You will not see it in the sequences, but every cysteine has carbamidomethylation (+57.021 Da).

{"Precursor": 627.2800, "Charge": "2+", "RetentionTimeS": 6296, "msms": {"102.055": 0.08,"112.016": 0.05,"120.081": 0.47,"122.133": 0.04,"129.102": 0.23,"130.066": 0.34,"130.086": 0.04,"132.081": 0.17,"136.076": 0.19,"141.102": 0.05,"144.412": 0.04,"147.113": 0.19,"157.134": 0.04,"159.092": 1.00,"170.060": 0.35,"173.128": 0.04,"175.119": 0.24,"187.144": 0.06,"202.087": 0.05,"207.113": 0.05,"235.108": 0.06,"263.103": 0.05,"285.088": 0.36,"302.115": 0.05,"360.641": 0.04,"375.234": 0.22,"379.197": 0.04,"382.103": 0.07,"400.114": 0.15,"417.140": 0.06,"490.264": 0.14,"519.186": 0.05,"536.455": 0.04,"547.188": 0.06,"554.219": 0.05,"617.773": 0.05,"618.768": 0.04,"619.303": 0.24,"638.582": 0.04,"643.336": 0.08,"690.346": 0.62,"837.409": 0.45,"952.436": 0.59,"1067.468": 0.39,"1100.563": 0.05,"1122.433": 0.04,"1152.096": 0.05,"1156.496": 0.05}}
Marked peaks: 175.119 -> y1, 375.234 -> y3, 490.264 -> y4, 619.303 -> y5, 690.346 -> y6, 837.409 -> y7, 952.436 -> y8, 1067.468 -> y9, 302.115 -> b2, 417.140 -> b3, 285.088 -> b2-17, 400.114 -> b3-17, 547.188 -> b4-17, 618.768 -> prec-17(2+), 235.108 -> int. DF-28, 263.103 -> int. DF, 102.055 -> E immonium, 120.081 -> F immonium, 159.092 -> W immonium
Peptide call: WN(+0.98)DFAEDSLR
Posterior probability: 0.99
Competing matches: none close
Chemical formula: C55H76N14O20 | Monoisotopic mass: 1252.5360 Da | Share of listed intensity explained: 67% | Neutral mass: 1252.545 Da | Residues whose order the peaks leave open: S8-L9

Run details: The sample comes from Homo sapiens. Experimental condition: material: cell line. Digestion: trypsin. Precursor fragmentation: HCD.